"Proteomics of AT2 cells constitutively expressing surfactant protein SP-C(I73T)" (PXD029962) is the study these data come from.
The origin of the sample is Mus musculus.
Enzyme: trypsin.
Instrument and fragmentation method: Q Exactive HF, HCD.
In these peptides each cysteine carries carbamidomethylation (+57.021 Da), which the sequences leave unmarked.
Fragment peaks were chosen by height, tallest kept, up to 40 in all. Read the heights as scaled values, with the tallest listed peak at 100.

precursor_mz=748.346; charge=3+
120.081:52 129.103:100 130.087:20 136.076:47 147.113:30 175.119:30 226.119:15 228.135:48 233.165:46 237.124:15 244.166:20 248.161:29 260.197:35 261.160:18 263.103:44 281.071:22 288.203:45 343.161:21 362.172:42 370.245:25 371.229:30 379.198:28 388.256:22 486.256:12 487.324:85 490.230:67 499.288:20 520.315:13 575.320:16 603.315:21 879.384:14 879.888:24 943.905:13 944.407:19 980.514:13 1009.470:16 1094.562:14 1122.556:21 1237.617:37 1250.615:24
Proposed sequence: LDKEFYEDDDRAEAEEIR
Conf.: possible, 60%
Next best: something unlisted [possible, 40%]
Precursor neutral mass: 2242.016 Da
Peaks accounted for: 120.081 is imm. F; 136.076 is imm. Y; 175.119 is y1; 288.203 is y2; 486.256 is b4; 879.384 is y14^2; 879.888 is y14^2+i; 943.905 is y15^2; 944.407 is y15^2+i